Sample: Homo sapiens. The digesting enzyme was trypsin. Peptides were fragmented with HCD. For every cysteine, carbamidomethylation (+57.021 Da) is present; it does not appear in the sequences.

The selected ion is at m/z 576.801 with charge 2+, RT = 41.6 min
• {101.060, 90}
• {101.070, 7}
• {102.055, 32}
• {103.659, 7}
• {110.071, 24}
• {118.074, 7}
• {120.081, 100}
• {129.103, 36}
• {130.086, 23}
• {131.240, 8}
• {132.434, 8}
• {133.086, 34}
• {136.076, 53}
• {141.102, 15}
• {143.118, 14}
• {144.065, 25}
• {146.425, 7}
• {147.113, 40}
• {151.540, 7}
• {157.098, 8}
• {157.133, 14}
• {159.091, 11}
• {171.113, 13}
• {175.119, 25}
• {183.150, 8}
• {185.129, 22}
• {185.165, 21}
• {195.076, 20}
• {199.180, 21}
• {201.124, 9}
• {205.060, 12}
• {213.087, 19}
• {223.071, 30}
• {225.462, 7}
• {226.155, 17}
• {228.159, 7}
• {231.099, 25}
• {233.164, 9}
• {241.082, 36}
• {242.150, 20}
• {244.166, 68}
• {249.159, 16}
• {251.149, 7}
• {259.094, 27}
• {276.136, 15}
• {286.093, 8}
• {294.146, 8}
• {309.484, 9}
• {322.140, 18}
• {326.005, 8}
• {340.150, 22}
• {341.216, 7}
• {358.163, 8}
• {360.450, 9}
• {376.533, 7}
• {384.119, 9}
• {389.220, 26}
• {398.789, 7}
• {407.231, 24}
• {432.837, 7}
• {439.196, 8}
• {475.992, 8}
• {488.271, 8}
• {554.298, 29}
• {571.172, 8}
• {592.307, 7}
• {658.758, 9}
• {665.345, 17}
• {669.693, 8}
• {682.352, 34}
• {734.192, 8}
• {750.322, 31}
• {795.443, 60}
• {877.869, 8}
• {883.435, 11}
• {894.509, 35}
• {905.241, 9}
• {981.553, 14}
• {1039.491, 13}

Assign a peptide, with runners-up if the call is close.
* [Acetyl]-ESVLQFYPK: very high

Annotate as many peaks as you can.
immonium F = 120.081; y(2) = 244.166; y(6) = 795.443; immonium Y = 136.076; y(1) = 147.113; b(2)-H2O = 241.082; y(1)-H2O = 129.103; y(7) = 894.509; y(5) = 682.352; immonium E = 102.055; y(4) = 554.298; b(2) = 259.094; y(3)-H2O = 389.220; a(1) = 144.065; a(2) = 231.099; y(3) = 407.231; y(1)-NH3 = 130.086; b(3)-H2O = 340.150; LQ internal = 242.150; y(2)-H2O = 226.155; QF internal = 276.136; y(8) = 981.553; b(3) = 358.163; QFY internal = 439.196; immonium Q = 101.070

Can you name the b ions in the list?
b2 and b3.